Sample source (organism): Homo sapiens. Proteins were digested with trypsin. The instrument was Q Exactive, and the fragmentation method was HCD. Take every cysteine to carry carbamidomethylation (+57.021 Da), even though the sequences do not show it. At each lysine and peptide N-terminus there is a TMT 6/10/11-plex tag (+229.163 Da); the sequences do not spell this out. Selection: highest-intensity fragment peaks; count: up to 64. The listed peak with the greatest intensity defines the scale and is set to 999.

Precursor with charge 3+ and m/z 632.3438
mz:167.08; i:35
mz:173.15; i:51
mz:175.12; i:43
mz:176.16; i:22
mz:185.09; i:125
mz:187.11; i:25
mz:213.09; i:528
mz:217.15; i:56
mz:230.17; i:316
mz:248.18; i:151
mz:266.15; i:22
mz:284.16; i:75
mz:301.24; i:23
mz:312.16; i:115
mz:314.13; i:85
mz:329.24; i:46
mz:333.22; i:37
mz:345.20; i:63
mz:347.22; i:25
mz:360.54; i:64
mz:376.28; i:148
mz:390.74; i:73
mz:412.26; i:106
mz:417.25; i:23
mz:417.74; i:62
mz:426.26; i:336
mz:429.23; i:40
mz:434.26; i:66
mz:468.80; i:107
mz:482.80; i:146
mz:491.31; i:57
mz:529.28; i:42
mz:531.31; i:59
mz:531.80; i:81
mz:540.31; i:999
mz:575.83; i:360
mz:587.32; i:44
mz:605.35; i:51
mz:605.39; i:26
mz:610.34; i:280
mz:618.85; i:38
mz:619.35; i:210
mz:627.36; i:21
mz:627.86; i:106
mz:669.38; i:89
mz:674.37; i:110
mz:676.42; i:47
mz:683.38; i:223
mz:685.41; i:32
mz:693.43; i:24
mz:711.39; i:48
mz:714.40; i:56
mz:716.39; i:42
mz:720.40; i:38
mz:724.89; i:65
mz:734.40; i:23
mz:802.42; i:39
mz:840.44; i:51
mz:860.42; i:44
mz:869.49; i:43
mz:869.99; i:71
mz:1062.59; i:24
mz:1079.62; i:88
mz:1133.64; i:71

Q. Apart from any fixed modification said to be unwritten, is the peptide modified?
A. No reportable modification.

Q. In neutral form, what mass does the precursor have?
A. Taking the proton mass 1.00728 off the m/z and then multiplying by 3 gives 1894.010 Da.

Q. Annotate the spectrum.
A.
  540.31 b8^2+
  213.09 int. PD
  575.83 b9^2+
  426.26 b6^2+
  230.17 whole tag
  610.34 b10-H2O^2+
  683.38 b11^2+
  619.35 b10^2+
  482.80 b7^2+
  185.09 int. PD-CO
  312.16 int. PDV
  674.37 b11-H2O^2+
  1079.62 b8
  314.13 int. TPD
  531.80 b8-NH3^2+
  390.74 b5^2+
  724.89 b12-H2O^2+
  417.74 b6-NH3^2+
  531.31 b8-H2O^2+
  217.15 y2
  429.23 y4
  347.22 b4^2+
  1062.59 b8-NH3
  693.43 b4
  417.25 b6-H2O^2+

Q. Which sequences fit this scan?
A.
* RGIHSAIDASQTPDVV [0.99]

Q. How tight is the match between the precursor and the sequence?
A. Calculation gives m/z 632.3443, hence an error of -0.8 ppm.

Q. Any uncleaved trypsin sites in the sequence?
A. missed=1; after R1.

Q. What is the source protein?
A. Adenylate kinase 2, mitochondrial (AK2, P54819), residues 204 to 219.